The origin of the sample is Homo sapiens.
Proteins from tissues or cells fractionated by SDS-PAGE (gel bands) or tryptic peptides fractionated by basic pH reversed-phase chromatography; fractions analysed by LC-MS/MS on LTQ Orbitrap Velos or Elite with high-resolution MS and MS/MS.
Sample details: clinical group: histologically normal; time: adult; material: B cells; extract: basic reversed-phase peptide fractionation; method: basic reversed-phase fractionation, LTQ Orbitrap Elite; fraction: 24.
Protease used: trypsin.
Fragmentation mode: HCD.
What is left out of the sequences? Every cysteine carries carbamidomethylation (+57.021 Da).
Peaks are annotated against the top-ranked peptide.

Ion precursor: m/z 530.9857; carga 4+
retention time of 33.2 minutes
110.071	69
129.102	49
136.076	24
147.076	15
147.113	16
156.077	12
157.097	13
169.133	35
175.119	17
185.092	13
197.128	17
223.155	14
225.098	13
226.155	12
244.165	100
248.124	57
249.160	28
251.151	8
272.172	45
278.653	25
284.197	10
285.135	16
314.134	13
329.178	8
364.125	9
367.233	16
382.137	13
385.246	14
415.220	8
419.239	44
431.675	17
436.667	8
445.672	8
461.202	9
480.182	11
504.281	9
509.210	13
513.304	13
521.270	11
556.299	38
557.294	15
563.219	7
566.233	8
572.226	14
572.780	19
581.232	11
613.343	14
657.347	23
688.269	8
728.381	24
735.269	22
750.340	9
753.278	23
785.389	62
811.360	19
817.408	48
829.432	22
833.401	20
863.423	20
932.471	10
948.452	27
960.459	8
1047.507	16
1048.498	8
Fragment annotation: 110.07 = immonium H | 175.12 = y1 | 272.17 = y2 | 278.65 = y4++ | 329.18 = y5++ | 364.13 = b3-H2O | 382.14 = b3 | 415.22 = y7++ | 419.24 = y3 | 436.67 = b8-H2O++ | 445.67 = b8++ | 480.18 = b9-H2O++ | 556.30 = y4 | 572.23 = b11-H2O++ | 572.78 = y10++ | 581.23 = b11++ | 657.35 = y5 | 688.27 = b13-H2O++ | 728.38 = y6 | 735.27 = b7-H2O | 753.28 = b7 | 829.43 = y7 | 1047.51 = y9
Top hit: EN(+0.98)HGQADHSPSMTATHFPR - 0.95
Modifications: deamidation on N2 | Elemental formula: C88H129N29O31S | Mass error: +0.3 ppm | Stretches of unproven order: E1-H3, G4-D7